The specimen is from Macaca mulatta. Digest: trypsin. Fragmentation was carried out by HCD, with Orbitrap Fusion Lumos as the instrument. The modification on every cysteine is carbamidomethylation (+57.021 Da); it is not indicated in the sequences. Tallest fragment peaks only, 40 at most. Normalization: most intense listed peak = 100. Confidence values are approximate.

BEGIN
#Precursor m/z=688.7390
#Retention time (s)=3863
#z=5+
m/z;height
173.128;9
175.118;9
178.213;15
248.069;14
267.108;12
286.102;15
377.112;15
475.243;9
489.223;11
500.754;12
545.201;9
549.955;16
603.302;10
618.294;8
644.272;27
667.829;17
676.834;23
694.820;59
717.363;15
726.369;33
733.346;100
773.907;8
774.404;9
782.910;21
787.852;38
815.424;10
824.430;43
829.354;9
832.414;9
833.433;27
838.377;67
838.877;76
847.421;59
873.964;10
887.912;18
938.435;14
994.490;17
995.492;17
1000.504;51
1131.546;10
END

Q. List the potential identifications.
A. EHKYKAEEHTVVLTVTGEPCHFPFQYHR
Posterior probability: 99%

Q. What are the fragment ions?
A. 175.12 y1, 267.11 b2, 475.24 y3, 603.30 y4, 618.29 b10-H2O^2+, 667.83 b11-H2O^2+, 676.83 b11^2+, 694.82 y10^2+, 717.36 b12-H2O^2+, 726.37 b12^2+, 733.35 y5-NH3, 773.91 b13-H2O^2+, 774.40 b13-NH3^2+, 782.91 b13^2+, 787.85 y12^2+, 824.43 b14-H2O^2+, 833.43 b14^2+, 838.38 y13^2+, 838.88 y13^2+ isotope, 847.42 y6, 873.96 b15-H2O^2+, 887.91 y14^2+, 938.44 y15^2+, 994.49 y7, 995.49 y7 isotope, 1131.55 y8